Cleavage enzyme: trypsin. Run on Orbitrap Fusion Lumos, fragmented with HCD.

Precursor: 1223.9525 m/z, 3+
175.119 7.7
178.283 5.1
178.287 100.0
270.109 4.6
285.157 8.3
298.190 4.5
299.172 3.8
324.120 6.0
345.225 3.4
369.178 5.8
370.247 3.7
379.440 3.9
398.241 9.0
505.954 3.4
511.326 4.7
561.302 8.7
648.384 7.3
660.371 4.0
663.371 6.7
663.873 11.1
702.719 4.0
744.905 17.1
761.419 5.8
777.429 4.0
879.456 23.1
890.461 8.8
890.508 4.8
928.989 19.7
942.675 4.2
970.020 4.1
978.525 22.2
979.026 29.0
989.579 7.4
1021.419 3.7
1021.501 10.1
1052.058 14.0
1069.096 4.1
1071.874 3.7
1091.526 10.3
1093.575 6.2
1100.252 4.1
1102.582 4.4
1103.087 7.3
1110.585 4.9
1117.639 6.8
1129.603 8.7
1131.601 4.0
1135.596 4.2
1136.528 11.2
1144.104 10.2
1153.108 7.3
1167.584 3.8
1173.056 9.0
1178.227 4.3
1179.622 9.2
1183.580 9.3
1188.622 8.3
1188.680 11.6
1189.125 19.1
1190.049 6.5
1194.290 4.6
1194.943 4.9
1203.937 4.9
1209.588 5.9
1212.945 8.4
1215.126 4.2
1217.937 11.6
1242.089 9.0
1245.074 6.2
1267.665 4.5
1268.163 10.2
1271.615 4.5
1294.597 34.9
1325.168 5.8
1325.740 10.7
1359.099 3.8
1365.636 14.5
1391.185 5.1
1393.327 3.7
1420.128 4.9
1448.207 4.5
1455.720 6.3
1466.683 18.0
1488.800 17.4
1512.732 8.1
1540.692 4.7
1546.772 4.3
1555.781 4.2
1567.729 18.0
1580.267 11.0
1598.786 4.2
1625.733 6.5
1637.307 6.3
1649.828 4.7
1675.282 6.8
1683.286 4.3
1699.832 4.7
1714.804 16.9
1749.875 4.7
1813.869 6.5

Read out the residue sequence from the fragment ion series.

Precursor (3+) at m/z 1223.9525: neutral mass 3668.836 Da.

In the y series, reading runs from the C-terminus and begins at water plus a proton (19.018):
y1 175.119: +156.101 = R
y3 345.225: +170.106 = possibly A + V, or G + L/I (order not shown)
y5 561.302: +216.077 = possibly D + T, or E + S (order not shown)
y6 660.371: +99.069 = V
y7 761.419: +101.048 = T
y8 890.461: +129.042 = E
y9 1021.501: +131.040 = M
y10 1136.528: +115.027 = D
y12 1294.597: +158.069 = possibly A + S, or G + T (order not shown)
y13 1365.636: +71.039 = A
y14 1466.683: +101.047 = T
y15 1567.729: +101.046 = T
y16 1714.804: +147.075 = F
y17 1813.869: +99.065 = V
The whole peptide (MH+) lies 1855.97 above the last y ion, matching a gap, left open

b ladder from the N-terminus, baseline proton = 1.007:
b 285.157: +284.150 = possibly Q + R (order not shown)
b 398.241: +113.084 = L/I
b 511.326: +113.085 = L/I
b 648.384: +137.058 = H
b 777.429: +129.045 = E
b 890.508: +113.079 = L/I
b 989.579: +99.071 = V
b 1117.639: +128.060 = Q
b 1188.680: +71.041 = A
b 1325.740: +137.060 = H
b 1488.800: +163.060 = Y

b 1488.800 plus y 1813.869 differs from the neutral mass plus two protons by 368.18 = a gap, left open

What the steps support is <284.150>LLHELVQAHY<368.18>VFTTA<158.069>DMETV<216.077><170.106>R; they leave the rest open. Any L could be I.

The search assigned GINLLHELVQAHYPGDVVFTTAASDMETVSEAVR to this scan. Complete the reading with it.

284.150: GIN, 284.148 by calculation
368.18: PGDV, 368.170 by calculation
158.069: AS, 158.069 by calculation
216.077: SE, 216.075 by calculation
170.106: AV, 170.106 by calculation
Its calculated mass is 3668.814 Da, and the precursor gives 3668.836.

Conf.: very strong, 99%
Peaks accounted for: y1 = 175.12, y3 = 345.23, y5 = 561.30, y6 = 660.37, y7 = 761.42, y8 = 890.46, y9 = 1021.50, y10 = 1136.53, y12 = 1294.60, y13 = 1365.64, y14 = 1466.68, y15 = 1567.73, y16 = 1714.80, y17 = 1813.87, y21^2 = 1091.53, y22^2 = 1173.06, y29^2 = 1580.27, b3 = 285.16, b4 = 398.24, b5 = 511.33, b6 = 648.38, b7 = 777.43, b8 = 890.51, b9 = 989.58, b10 = 1117.64, b11 = 1188.68, b12 = 1325.74, b12^2 = 663.37, b13 = 1488.80, b13^2 = 744.91, b16^2 = 879.46, b17^2 = 928.99, b18^2 = 978.53, b19^2 = 1052.06, b20^2 = 1102.58, b21^2 = 1153.11, b22^2 = 1188.62, b24^2 = 1267.67, b25^2 = 1325.17, b30^2 = 1598.79, b20-18^2 = 1093.58, b21-18^2 = 1144.10, b22-18^2 = 1179.62, b29-17^2 = 1546.77, a4 = 370.25, prec-18^3 = 1217.94, int. PGD = 270.11, int. VQA = 299.17, int. PGDV = 369.18, b18^2 isotope = 979.03, b20^2 isotope = 1103.09, b22^2 isotope = 1189.13, b24^2 isotope = 1268.16